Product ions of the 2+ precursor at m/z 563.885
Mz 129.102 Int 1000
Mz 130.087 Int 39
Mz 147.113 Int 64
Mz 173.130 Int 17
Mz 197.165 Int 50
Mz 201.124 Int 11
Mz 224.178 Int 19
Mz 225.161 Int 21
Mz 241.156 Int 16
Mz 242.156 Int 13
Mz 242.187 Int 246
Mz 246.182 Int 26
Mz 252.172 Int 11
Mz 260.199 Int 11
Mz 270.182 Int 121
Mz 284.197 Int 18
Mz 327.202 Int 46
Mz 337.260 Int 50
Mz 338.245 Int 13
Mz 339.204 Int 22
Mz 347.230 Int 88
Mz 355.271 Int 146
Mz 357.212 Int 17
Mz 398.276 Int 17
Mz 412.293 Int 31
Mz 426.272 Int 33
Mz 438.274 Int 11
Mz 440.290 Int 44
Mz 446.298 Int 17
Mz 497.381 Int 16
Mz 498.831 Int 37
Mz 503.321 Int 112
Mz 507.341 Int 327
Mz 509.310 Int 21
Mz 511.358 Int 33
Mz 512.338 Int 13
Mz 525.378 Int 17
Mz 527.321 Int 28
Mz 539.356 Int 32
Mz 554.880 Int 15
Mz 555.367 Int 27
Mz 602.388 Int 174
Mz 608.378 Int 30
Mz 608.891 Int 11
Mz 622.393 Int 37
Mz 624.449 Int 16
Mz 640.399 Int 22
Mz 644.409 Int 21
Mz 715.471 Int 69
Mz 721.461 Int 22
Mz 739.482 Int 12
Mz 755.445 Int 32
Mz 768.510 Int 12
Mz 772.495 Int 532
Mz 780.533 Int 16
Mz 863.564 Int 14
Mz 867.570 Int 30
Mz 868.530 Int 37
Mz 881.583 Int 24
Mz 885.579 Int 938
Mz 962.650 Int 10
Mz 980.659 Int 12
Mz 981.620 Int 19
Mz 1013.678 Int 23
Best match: LKLGIVGVTVK
Estimated confidence: 0.99
Calculated mass: 1125.7485 Da
Share of listed intensity explained: 88%
Cleavages seen: 10 of 10
Species: Methanococcus maripaludis
Observed mass: 1125.755 Da
Residues the ladder does not order: none
Marked peaks: {"y(1)": 147.113, "y(2)": 246.182, "y(3)": 347.230, "y(4)": 446.298, "y(5)": 503.321, "y(6)": 602.388, "y(7)": 715.471, "y(8)": 772.495, "y(9)": 885.579, "y(10)": 1013.678, "y(10) 2+": 507.341, "b(2)": 242.187, "b(3)": 355.271, "b(4)": 412.293, "b(5)": 525.378, "b(6)": 624.449, "b(8)": 780.533, "b(9)": 881.583, "b(10)": 980.659, "y(1)-H2O": 129.102, "y(1)-NH3": 130.087, "y(9)-H2O": 867.570, "y(10)-NH3 2+": 498.831, "b(2)-H2O": 224.178, "b(2)-NH3": 225.161, "b(3)-H2O": 337.260, "b(3)-NH3": 338.245, "b(10)-H2O": 962.650, "a(5)": 497.381, "precursor-H2O 2+": 554.880, "precursor-NH3 2+": 555.367, "internal VT-CO": 173.130, "internal VT": 201.124, "internal GIV": 270.182, "internal LGI": 284.197, "internal GIVG": 327.202, "internal VGVT": 357.212}

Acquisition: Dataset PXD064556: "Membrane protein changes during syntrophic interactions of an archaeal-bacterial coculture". The study's record names Nitratidesulfovibrio vulgaris str. Hildenborough and Methanococcus maripaludis S2. Sample details: treatment: monoculture; material: whole cells; medium: CCMA medium, anaerobic, 37 °C; time: stationary phase. Digestion enzyme: trypsin. The spectra come from Orbitrap Exploris 480, and fragmentation was by HCD.